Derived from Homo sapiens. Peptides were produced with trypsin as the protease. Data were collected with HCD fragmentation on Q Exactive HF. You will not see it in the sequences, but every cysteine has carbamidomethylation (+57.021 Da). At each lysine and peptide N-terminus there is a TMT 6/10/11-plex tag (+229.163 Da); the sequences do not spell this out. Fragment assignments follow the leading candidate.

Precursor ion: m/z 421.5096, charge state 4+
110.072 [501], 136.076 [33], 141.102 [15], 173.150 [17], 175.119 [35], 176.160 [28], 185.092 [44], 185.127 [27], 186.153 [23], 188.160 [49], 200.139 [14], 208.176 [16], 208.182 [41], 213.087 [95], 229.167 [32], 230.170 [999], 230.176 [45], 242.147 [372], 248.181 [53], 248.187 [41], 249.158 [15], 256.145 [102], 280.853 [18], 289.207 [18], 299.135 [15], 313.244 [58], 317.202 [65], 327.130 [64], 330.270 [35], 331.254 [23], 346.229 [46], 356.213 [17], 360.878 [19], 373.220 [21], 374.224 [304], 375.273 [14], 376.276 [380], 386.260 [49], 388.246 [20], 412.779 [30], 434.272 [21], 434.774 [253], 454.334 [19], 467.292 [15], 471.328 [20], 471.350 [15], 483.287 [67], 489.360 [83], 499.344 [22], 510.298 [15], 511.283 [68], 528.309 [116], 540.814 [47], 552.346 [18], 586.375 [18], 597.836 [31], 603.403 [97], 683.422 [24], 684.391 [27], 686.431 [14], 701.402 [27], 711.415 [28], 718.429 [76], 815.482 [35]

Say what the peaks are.
110.072 immonium H, 185.092 int. PD-CO, 213.087 int. PD, 230.170 tag ion, 256.145 b3++, 289.207 a1, 317.202 b1, 327.130 int. PDN, 346.229 a2, 356.213 b2-H2O, 360.878 b6+++, 374.224 b2, 376.276 y1, 434.774 b4++, 471.350 y2-H2O, 483.287 a3, 489.360 y2, 511.283 b3, 540.814 b6++, 552.346 int. GHK, 586.375 y3-NH3, 597.836 b7++, 603.403 y3, 684.391 int. KPDN, 701.402 y4-NH3, 718.429 y4, 815.482 y5

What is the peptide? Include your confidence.
1. SGHKPDNIK - 0.99

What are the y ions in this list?
y1, y2, y3, y4 and y5.

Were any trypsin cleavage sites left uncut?
None were missed.